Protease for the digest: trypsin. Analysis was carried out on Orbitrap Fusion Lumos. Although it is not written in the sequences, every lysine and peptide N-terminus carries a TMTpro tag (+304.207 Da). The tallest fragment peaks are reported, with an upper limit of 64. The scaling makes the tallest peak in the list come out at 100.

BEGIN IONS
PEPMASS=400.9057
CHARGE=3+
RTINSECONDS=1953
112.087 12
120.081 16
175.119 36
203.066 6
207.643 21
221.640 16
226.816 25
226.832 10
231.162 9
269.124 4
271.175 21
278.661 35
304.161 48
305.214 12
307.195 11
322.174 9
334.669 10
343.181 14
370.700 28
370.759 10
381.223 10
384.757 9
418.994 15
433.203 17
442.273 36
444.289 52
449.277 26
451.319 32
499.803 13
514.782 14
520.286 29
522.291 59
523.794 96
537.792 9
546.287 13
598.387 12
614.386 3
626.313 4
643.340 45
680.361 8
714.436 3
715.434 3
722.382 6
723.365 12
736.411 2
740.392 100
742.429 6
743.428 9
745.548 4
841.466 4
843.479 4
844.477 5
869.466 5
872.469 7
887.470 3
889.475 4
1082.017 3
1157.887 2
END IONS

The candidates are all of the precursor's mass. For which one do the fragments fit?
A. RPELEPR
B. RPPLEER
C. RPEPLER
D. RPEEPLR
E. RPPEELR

Candidate B: RPPLEER. Totals of matched b and y ions: 6 for A, 11 for B, 8 for C, 6 for D and 7 for E.

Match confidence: near certain, 99%
What each peak is:
740.392  y6+
304.161  y2+
643.340  y5+
175.119  y1+
370.700  y6++
449.277  b5++
271.175  b2-NH3++
433.203  y3+
546.287  y4+
305.214  intact tag
723.365  y6-NH3+
112.087  immonium R-NH3
384.757  b4++
231.162  b1++
322.174  y5++
722.382  y6-H2O+
626.313  y5-NH3+